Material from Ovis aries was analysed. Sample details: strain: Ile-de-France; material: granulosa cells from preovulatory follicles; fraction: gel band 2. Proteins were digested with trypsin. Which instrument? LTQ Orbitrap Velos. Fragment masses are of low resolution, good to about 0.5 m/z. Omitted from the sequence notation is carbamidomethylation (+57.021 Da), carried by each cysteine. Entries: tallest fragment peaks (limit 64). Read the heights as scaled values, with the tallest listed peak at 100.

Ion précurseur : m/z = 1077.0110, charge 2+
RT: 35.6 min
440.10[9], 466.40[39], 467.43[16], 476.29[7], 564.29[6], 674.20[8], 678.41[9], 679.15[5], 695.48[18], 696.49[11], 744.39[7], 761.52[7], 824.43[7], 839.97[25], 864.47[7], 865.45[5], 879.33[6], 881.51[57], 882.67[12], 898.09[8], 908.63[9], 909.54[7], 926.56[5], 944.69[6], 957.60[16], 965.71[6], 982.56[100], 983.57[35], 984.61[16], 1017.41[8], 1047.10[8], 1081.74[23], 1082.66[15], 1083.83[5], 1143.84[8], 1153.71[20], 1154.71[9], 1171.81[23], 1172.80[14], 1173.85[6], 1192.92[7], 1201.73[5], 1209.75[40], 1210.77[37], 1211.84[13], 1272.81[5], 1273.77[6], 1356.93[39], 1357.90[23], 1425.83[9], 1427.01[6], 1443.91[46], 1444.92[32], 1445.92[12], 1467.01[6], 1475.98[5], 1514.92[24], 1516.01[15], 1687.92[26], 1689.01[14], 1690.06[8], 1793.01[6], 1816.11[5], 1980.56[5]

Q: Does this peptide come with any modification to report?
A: Nope.

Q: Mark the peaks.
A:
982.56 → y8
881.51 → y7
1443.91 → y12
1209.75 → y10
1356.93 → y11
466.40 → y3
1210.77 → y10 iso1
983.57 → y8 iso1
1444.92 → y12 iso1
1687.92 → b16
1514.92 → y13
1081.74 → y9
1171.81 → b11
1357.90 → y11 iso1
1153.71 → b11-H2O
695.48 → y5
467.43 → y3 iso1
1516.01 → y13 iso1
1082.66 → y9 iso1
1689.01 → b16 iso1
1172.80 → b11 iso1
882.67 → y7 iso1
678.41 → y5-NH3
908.63 → b17++
1425.83 → y12-H2O
864.47 → y7-NH3
476.29 → b5
824.43 → y6
944.69 → b9
965.71 → y8-NH3
1793.01 → y15
1427.01 → y12-H2O iso1
926.56 → b9-H2O
1816.11 → b17
1272.81 → b12
679.15 → y11++

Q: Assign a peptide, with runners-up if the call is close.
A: TSTADYASFKVTGENDKYR
Estimated confidence: 0.99
Alternatives: n/a